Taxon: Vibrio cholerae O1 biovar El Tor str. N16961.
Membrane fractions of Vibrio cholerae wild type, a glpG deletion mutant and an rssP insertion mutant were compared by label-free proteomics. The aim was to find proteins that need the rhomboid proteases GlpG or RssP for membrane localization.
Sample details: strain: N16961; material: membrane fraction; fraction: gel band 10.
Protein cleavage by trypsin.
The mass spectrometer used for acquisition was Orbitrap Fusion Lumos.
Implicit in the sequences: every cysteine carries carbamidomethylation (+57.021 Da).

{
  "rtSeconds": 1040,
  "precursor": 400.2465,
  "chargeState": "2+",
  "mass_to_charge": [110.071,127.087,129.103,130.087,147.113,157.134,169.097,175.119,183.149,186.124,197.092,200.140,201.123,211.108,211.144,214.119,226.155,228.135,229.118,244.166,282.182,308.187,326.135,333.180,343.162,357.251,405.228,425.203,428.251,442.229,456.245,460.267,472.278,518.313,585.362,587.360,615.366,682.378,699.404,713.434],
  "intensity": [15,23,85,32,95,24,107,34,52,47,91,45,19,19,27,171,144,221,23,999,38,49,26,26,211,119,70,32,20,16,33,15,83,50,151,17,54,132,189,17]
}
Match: LAPIVMR
Estimated confidence: very likely
Modified residues: none
Explained intensity: 9%
Bond coverage: 4 of 6
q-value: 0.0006
From protein: Iron-containing alcohol dehydrogenase (VC_1147, Q9KSV9)
Location: 287-293
Neutral mass: 798.478 Da
Order taken from the database: L1-A2, V5-M6
Marked peaks:
157.134 a2
175.119 y1
282.182 b3
308.187 y5^2
405.228 y3
518.313 y4
615.366 y5
Looks chimeric with: VNLDIPK/2 at m/z 399.74, with y1 147.113, b2 214.119, y2 244.166, y3 357.251, b4 442.229, y4 472.278, y5 585.362, y6 699.404